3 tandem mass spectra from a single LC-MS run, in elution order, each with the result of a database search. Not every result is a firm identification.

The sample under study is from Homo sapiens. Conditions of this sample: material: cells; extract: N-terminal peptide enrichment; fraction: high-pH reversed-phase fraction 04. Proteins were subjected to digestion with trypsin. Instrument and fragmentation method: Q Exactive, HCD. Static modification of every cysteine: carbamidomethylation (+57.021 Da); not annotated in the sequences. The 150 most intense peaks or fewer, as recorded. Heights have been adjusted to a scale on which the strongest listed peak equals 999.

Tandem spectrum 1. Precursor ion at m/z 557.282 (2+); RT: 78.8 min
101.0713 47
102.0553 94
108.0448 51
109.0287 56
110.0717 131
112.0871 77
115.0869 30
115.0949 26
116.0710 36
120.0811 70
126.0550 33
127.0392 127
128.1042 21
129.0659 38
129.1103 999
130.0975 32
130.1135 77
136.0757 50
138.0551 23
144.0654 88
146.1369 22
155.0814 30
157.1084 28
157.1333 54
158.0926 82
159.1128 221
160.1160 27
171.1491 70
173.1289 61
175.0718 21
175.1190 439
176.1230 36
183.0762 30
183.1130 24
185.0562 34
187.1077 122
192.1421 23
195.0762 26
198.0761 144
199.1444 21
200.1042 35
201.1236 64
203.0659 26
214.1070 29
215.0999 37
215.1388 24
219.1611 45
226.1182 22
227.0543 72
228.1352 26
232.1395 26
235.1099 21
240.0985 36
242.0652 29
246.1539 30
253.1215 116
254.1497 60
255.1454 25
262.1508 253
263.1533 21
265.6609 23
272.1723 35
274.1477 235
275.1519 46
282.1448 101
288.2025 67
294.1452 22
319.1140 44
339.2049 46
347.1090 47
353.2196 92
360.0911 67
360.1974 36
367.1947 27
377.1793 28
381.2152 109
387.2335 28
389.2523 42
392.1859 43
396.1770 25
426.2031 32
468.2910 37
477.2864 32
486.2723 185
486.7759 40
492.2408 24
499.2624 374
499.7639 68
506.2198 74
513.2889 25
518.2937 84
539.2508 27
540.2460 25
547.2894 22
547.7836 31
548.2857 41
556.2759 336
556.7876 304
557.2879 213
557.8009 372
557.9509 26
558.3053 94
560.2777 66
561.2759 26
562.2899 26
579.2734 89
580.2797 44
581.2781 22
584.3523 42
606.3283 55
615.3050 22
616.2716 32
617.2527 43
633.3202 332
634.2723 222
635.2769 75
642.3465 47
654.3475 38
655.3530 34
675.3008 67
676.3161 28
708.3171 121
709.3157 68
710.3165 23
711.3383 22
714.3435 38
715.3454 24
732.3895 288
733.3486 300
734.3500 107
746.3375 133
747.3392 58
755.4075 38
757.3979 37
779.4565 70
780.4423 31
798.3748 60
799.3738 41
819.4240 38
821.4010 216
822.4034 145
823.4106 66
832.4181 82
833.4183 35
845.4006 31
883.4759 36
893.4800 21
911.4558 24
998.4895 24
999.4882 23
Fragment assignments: 175.12 = y1 +R; 262.15 = y2 +S; 377.18 = y3 +D; 506.22 = y4 +E; 634.27 = y5 +Q; 733.35 = y6 +V; 832.42 = y7 +V; 183.08 = b2 +(pyro)-QA; 282.14 = b3 +V; 381.22 = b4 +V; 157.11 = y1-H2O; 158.09 = y1-NH3; 616.27 = y5-H2O; 617.25 = y5-NH3; 155.08 = a2; 254.15 = a3; 353.22 = a4; 101.07 = imm(Q); 102.06 = imm(E); 112.09 = imm(R-NH3); 176.12 = y1 M+1; 263.15 = y2 M+1; 635.28 = y5 M+1; 734.35 = y6 M+1; 833.42 = y7 M+1
Top candidate: (pyro)-QAVVVQEDSR [0.98]
Protein: AF4/FMR2 family member 1 (AFF1, P51825) | Taxon: Homo sapiens | Residues whose order the peaks leave open: Q1-A2

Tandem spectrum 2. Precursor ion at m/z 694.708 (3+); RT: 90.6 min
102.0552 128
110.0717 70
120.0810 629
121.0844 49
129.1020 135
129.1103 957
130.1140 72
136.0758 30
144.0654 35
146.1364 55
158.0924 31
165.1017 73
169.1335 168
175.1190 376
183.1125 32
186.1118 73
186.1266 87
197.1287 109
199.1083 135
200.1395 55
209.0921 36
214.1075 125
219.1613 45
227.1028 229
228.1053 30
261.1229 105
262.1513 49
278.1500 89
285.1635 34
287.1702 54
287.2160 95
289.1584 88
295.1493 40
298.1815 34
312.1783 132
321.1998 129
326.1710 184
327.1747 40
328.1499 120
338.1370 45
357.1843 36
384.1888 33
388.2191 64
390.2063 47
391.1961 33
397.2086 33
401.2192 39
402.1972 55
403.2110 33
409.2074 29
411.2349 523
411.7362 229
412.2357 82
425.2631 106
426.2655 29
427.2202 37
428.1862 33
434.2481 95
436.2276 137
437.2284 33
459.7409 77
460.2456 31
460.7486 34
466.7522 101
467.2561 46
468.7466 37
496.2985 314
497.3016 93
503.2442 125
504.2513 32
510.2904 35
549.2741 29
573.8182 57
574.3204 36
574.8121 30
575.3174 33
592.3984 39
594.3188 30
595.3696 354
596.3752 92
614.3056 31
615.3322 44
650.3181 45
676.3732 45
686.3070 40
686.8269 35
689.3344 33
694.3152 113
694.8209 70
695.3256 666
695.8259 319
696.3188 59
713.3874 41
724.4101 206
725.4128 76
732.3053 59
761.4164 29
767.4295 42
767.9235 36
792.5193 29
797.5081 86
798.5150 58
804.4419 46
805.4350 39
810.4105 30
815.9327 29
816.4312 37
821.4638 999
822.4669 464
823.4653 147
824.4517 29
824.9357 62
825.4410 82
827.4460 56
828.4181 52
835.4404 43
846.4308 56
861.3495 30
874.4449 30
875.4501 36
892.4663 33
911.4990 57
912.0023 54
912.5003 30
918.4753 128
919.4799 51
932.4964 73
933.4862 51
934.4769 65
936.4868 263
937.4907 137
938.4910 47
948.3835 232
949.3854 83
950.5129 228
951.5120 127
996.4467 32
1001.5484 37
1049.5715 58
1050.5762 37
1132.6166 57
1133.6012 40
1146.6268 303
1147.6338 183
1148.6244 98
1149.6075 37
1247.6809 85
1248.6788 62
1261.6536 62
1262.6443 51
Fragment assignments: 932.50 = y9; 466.75 = y9^2+; 1132.62 = y11 +VT; 1261.65 = y12 +E; 357.18 = b3 +ARE; 821.46 = b7; 411.23 = b7^2+; 950.51 = b8 +E; 1049.57 = b9 +V; 825.44 = b15^2+; 129.10 = y1-H2O; 615.33 = y6-H2O; 804.44 = b7-NH3; 933.49 = b8-NH3; 1133.60 = b10-NH3; 816.43 = b15-H2O^2+; 102.06 = imm(E); 110.07 = imm(H); 411.74 = b7^2+ M+1; 412.24 = b7^2+ M+2; 467.26 = y9^2+ M+1; 822.47 = b7 M+1; 823.47 = b7 M+2; 951.51 = b8 M+1; 1050.58 = b9 M+1
Top candidate: ARELHTLEVTGLETVAQSK [0.80]

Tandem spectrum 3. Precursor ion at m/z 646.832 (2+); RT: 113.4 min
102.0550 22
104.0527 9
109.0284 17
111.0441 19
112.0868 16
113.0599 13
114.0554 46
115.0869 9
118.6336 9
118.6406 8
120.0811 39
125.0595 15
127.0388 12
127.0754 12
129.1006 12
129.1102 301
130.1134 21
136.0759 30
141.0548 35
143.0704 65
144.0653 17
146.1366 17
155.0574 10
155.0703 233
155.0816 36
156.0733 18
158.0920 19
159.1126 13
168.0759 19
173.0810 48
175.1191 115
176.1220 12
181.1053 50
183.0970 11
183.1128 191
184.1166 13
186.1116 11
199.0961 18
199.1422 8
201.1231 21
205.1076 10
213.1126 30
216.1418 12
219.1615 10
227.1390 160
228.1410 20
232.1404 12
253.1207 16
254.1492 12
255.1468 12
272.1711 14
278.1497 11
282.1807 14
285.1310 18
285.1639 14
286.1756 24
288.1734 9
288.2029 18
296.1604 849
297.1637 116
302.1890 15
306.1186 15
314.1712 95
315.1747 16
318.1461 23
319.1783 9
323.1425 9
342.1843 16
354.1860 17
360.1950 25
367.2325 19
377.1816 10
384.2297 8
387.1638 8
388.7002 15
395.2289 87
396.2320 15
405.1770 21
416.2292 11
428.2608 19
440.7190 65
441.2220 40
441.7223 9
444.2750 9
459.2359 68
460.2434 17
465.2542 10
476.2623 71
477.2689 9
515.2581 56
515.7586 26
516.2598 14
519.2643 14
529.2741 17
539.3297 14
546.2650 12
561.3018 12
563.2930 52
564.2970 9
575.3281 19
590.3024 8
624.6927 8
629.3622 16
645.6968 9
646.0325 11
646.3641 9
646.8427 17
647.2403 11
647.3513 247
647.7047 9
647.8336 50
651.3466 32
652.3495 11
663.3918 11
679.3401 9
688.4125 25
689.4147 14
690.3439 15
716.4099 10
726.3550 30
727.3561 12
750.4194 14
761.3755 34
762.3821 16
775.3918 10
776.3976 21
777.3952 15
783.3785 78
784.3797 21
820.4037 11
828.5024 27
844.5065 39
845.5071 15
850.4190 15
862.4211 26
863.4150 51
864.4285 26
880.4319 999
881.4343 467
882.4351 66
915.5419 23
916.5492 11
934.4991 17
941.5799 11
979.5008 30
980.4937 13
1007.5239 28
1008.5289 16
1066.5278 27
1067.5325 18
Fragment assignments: 175.12 = y1 +R; 476.26 = y4 +PGF; 563.29 = y5 +S; 726.36 = y6 +Y; 783.38 = y7 +G; 880.43 = y8 +P; 440.72 = y8^2+; 979.50 = y9 +V; 1066.53 = y10 +S; 114.06 = b1 +(ac)-A; 227.14 = b2 +L; 314.17 = b3 +S; 158.09 = y1-NH3; 459.24 = y4-NH3; 546.27 = y5-NH3; 862.42 = y8-H2O; 296.16 = b3-H2O; 395.23 = b4-H2O; 199.14 = a2; 286.18 = a3; 155.08 = int. PG; 183.11 = int. LS-H2O; 201.12 = int. LS; 254.15 = int. VPG; 318.15 = int. PGY; 405.18 = int. PGYS; 112.09 = imm(R-NH3); 120.08 = imm(F); 136.08 = imm(Y); 176.12 = y1 M+1; 184.12 = int. LS-H2O M+1; 228.14 = b2 M+1; 297.16 = b3-H2O M+1; 315.17 = b3 M+1; 396.23 = b4-H2O M+1; 441.22 = y8^2+ M+1; 441.72 = y8^2+ M+2; 460.24 = y4-NH3 M+1; 477.27 = y4 M+1; 564.30 = y5 M+1; 727.36 = y6 M+1; 784.38 = y7 M+1; 881.43 = y8 M+1; 882.44 = y8 M+2; 1067.53 = y10 M+1
Top candidate: (ac)-ALSVPGYSPGFR [0.99]
Protein: Protein downstream neighbor of Son (DONSON, Q9NYP3) | Taxon: Homo sapiens | Residues whose order the peaks leave open: P9-F11